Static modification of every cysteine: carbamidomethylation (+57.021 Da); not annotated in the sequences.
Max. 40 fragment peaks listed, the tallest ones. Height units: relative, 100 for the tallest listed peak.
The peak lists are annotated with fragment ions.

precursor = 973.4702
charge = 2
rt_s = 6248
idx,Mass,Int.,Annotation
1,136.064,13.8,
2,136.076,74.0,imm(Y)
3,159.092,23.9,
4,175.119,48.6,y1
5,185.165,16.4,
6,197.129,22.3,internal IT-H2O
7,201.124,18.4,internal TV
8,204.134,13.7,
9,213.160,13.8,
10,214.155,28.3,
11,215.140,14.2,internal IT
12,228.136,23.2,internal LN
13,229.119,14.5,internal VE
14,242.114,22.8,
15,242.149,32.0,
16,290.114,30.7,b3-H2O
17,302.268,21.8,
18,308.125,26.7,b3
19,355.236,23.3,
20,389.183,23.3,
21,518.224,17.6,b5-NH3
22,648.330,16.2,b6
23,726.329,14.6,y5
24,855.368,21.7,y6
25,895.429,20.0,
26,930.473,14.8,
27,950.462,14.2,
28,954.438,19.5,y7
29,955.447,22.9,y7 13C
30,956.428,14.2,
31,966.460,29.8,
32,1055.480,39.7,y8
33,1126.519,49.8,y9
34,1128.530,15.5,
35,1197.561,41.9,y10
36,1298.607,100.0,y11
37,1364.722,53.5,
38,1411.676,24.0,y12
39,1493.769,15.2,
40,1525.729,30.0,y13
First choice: GSYLNITAATVEQMYER [firm]
PTMs: none
Elemental formula: C84H132N22O29S
Precursor mass error: +0.4 ppm
Cleavages seen: 11 of 16
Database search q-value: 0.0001
Source protein: Ribulose bisphosphate carboxylase large chain (rbcL, P24313)
Protein positions: 241-257
Neutral mass: 1944.926 Da

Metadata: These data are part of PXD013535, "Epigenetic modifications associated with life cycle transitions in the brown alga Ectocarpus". The sample under study is from Ectocarpus siliculosus. The sample: strain: Ec32; material: histones from isolated nuclei; extract: acid-extracted histones, SDS-PAGE gel band, protease digest. Enzymatic digestion was performed using trypsin. MS2 spectra: HCD, acquired on Q Exactive HF-X.